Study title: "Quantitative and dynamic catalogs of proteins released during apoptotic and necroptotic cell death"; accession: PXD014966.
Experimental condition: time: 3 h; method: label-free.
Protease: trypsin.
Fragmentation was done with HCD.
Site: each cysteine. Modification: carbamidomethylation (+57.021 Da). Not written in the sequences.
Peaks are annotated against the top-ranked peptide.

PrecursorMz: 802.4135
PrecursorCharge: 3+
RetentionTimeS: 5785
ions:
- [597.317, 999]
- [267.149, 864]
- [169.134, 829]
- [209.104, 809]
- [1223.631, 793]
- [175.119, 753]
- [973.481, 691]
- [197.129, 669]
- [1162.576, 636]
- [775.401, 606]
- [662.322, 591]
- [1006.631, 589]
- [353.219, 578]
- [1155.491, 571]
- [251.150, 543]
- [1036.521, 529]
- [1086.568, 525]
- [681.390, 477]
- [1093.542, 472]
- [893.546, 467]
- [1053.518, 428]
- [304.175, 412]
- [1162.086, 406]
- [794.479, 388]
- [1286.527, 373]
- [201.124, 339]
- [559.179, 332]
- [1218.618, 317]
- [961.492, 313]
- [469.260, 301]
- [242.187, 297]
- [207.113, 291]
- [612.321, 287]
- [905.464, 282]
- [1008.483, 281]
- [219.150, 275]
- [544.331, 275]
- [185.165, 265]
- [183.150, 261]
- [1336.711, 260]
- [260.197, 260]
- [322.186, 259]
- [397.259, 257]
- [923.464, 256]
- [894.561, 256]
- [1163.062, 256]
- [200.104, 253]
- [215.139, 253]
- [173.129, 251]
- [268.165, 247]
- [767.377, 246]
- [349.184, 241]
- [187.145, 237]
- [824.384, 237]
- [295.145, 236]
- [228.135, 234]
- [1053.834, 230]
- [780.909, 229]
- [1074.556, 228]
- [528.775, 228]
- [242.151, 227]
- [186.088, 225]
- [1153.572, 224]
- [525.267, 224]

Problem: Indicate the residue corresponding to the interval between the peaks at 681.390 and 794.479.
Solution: The separation is 113.089, consistent with leucine or isoleucine (L/I) at residue mass 113.084.

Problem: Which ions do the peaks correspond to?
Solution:
ion	m/z
y2 +LK	260.197
y3 +H	397.259
y4 +F	544.331
y5 +H	681.390
y6 +L	794.479
y7 +V	893.546
y8 +I	1006.631
b2 +HA	209.104
b3 +L	322.186
b4 +F	469.260
b5 +Q	597.317
b10	1155.491
b11 +M	1286.527
y2-H2O	242.187
b3-H2O	304.175

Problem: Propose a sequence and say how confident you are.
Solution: HALFQPCDGEMIIVLHFHLK - 0.99